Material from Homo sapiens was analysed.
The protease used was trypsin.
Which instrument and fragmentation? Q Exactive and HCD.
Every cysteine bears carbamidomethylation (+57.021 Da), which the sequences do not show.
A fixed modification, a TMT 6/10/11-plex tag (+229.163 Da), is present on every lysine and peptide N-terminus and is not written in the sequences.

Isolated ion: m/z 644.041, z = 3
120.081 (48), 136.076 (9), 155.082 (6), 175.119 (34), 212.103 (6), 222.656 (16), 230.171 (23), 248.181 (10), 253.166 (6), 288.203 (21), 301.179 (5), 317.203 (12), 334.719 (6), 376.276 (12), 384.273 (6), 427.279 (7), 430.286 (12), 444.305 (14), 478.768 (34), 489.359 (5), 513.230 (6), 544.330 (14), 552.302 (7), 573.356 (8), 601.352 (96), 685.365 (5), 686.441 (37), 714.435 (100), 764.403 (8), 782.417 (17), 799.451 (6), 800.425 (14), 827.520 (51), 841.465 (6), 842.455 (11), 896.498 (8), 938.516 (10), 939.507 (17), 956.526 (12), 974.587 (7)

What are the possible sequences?
1. SINGILFPGGSVDLRR [99%]

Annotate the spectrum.
* 175.119 = y1 +R
* 444.305 = y3 +LR
* 222.656 = y3^2+
* 956.526 = y9
* 478.768 = y9^2+
* 552.302 = y10^2+ +F
* 317.203 = b1 +S
* 430.286 = b2 +I
* 544.330 = b3 +N
* 601.352 = b4 +G
* 714.435 = b5 +I
* 827.520 = b6 +L
* 974.587 = b7 +F
* 427.279 = y3-17
* 841.465 = y8-18
* 842.455 = y8-17
* 938.516 = y9-18
* 939.507 = y9-17
* 573.356 = a4
* 686.441 = a5
* 155.082 = internal PG
* 212.103 = internal PGG
* 513.230 = internal PGGSVD
* 120.081 = immonium F
* 230.171 = intact tag

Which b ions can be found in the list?
b1, b2, b3, b4, b5, b6 and b7.

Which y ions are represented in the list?
y1, y3, y9 and y10.

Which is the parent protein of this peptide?
Gamma-glutamyl hydrolase (GGH, Q92820), residues 89 to 104.